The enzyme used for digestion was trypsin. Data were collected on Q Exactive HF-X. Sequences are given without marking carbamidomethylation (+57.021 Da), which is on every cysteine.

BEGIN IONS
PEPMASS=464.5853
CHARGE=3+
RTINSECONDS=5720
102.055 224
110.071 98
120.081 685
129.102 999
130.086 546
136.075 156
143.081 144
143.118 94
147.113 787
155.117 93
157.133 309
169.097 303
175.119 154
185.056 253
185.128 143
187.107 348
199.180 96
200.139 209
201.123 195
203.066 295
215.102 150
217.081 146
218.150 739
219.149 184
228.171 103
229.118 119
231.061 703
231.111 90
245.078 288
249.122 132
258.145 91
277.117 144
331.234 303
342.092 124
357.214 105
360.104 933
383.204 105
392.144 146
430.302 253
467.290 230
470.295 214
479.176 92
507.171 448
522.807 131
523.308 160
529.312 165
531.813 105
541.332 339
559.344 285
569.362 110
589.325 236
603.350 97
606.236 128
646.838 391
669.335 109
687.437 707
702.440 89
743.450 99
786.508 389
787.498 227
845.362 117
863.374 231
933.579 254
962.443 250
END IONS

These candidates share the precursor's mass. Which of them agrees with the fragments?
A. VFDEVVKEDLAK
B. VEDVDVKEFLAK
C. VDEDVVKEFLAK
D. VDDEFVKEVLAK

VDDEFVKEVLAK, option D.

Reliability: very high
Interpreted peaks:
102.055	Imm-E
120.081	Imm-F
129.102	y(1)-H2O
130.086	y(1)-NH3
147.113	y(1)
157.133	int LA-CO
185.128	int LA
187.107	a(2)
200.139	y(2)-H2O
201.123	y(2)-NH3
203.066	int DD-CO
215.102	b(2)
217.081	int DE-CO
218.150	y(2)
228.171	int VK
229.118	int EV
231.061	int DD
245.078	int DE
249.122	int EF-CO
258.145	int KE
277.117	int EF
331.234	y(3)
342.092	int DDE-H2O
357.214	int VKE
360.104	int DDE
392.144	int DEF
430.302	y(4)
467.290	y(8) 2+
470.295	int KEVL
507.171	int DDEF
522.807	y(9)-H2O 2+
523.308	y(9)-H2O 2+ isotope
531.813	y(9) 2+
541.332	y(5)-H2O
559.344	y(5)
589.325	y(10) 2+
606.236	b(5)
646.838	y(11) 2+
687.437	y(6)
786.508	y(7)
933.579	y(8)
962.443	b(8)